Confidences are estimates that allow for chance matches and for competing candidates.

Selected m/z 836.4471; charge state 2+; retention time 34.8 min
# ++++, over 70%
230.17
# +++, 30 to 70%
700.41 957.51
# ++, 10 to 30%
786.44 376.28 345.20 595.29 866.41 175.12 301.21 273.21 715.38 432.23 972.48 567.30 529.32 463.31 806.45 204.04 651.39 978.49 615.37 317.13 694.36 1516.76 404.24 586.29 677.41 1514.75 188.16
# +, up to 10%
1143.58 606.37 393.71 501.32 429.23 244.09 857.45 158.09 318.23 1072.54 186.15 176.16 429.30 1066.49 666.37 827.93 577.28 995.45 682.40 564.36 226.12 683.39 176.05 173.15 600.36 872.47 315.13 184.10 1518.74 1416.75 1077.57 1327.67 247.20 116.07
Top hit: [TMT6plex]-AK[Succinyl]ADAADQAALAAR
Estimated confidence: 0.90
Modified residues: a TMT 6/10/11-plex tag on the N-terminus and succinylation on K2
Molecular formula: C67[13C]4H119N20[15N]O25
Theoretical neutral mass: 1670.8791 Da
Explained intensity: 45%
Bonds covered: 8 of 13
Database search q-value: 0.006
Neutral mass: 1670.880 Da
Peak annotations: [(158.09, "y1-NH3"), (175.12, "y1"), (230.17, "tag ion"), (273.21, "a1"), (301.21, "b1"), (315.13, "int ADQ"), (501.32, "y5"), (529.32, "b2"), (577.28, "b9-H2O++"), (586.29, "b9++"), (600.36, "b3"), (683.39, "y7-NH3"), (700.41, "y7"), (715.38, "b4"), (827.93, "parent-NH3++"), (857.45, "b6"), (957.51, "y10"), (972.48, "b7"), (1072.54, "y11"), (1143.58, "y12")]

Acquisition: The biological material was derived from Mus musculus. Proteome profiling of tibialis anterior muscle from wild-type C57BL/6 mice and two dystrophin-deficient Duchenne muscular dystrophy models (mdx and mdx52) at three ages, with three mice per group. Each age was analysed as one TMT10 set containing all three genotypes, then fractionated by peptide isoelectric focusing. Sample details: strain: C57BL/6 background; material: tibialis anterior muscle; health: mixed: healthy and Duchenne muscular dystrophy models; multiplexed genotypes: wild type, mdx, mdx52 (3 mice each); fraction: IEF fraction 14. Protease: trypsin. Instrument: Q Exactive, HCD.